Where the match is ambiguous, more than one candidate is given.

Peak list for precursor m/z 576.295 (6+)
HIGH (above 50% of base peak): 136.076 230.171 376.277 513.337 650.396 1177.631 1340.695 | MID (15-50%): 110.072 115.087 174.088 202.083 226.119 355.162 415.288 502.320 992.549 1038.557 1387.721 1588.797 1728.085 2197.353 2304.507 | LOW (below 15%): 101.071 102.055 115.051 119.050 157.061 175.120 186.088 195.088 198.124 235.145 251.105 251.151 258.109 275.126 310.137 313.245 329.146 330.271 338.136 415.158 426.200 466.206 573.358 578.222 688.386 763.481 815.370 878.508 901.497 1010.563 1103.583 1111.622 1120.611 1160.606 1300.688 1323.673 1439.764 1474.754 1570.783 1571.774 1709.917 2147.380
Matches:
1. NSSYVHGGVDASGK(+229.16)PQEAVYGQNDIHHK(+229.16) - 90%
Mods: a TMT 6/10/11-plex tag on K14 and a TMT 6/10/11-plex tag on K28; Molecular formula: C144[13C]8H232N42[15N]2O48; Monoisotopic mass: 3451.7275 Da; Backbone bonds with an ion: 13 of 27; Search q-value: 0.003; Source protein: Ras GTPase-activating protein-binding protein 2 (G3BP2, Q9UN86); Position in protein: 37-64; Neutral mass: 3451.726 Da
Matched peaks:
- 376.277: y1
- 513.337: y2
- 650.396: y3
- 763.481: y4
- 878.508: y5
- 992.549: y6
- 1120.611: y7
- 1177.631: y8
- 1340.695: y9
- 1439.764: y10
- 1111.622: y15 2+
- 202.083: b2
- 1588.797: b14
- 1103.583: y7-NH3
- 1160.606: y8-NH3
- 1323.673: y9-NH3
- 1570.783: b14-H2O
- 1571.774: b14-NH3
- 174.088: a2
- 115.051: int(GG)
- 186.088: int(GQ)
- 195.088: int(HG)
- 198.124: int(PQ-CO)
- 226.119: int(PQ)
- 251.105: int(SY)
- 251.151: int(IH)
- 258.109: int(QE)
- 275.126: int(HH)
- 329.146: int(QEA)
- 338.136: int(SSY)
- 355.162: int(PQE)
- 415.158: int(GQND)
- 415.288: int(GK(+229.16))
- 426.200: int(PQEA)
- 502.320: int(SGK(+229.16))
- 573.358: int(ASGK(+229.16))
- 101.071: imm Q
- 102.055: imm E
- 110.072: imm H
- 136.076: imm Y
- 230.171: intact tag

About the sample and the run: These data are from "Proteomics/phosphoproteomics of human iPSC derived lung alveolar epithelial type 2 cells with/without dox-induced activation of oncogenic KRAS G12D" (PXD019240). Species sampled: Homo sapiens. Conditions of this sample: strain: iPSC line with NKX2-1 GFP and SFTPC tdTomato reporters; material: iPSC-derived alveolar epithelial type 2 cells; genotype: doxycycline-inducible KRAS G12D in AAVS1; extract: whole proteome; tmt mix: doxycycline vs vehicle. Digested with trypsin. Spectra were acquired on Q Exactive HF-X. Multiply charged fragments may be listed at their singly charged m/z, since the data were charge-deconvoluted.